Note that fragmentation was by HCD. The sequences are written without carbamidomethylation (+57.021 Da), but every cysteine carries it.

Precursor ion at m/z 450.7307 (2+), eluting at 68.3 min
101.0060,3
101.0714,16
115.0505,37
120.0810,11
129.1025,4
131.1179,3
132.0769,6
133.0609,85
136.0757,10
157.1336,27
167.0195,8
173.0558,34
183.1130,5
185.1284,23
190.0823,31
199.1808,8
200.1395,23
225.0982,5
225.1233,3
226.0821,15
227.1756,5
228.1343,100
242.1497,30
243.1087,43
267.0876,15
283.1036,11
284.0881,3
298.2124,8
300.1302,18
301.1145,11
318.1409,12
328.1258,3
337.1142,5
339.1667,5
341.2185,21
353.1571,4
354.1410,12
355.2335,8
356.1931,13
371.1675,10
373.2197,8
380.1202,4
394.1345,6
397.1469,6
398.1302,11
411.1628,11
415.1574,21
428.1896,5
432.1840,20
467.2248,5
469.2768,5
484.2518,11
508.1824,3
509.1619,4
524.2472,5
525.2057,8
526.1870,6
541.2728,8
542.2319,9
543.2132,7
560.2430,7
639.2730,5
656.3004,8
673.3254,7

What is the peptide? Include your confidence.
[+43.0058]-AILQNQGN
Match confidence: firm

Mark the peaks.
101.0714 is Q immonium, 115.0505 is b1, 133.0609 is y1, 173.0558 is y2-NH3, 190.0823 is y2, 199.1808 is internal IL-CO, 200.1395 is a2, 227.1756 is internal IL, 228.1343 is b2, 242.1497 is internal LQ, 243.1087 is internal QN, 300.1302 is y3-H2O, 301.1145 is y3-NH3, 318.1409 is y3, 341.2185 is b3, 355.2335 is internal ILQ, 356.1931 is internal LQN, 371.1675 is internal QNQ, 415.1574 is y4-NH3, 428.1896 is internal QNQG, 432.1840 is y4, 469.2768 is b4, 484.2518 is internal LQNQ, 543.2132 is y5-NH3, 560.2430 is y5, 656.3004 is y6-NH3, 673.3254 is y6

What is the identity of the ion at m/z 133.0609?
m/z 133.0609 = y1; the last residue (N), charge 1+.

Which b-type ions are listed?
b1, b2, b3 and b4.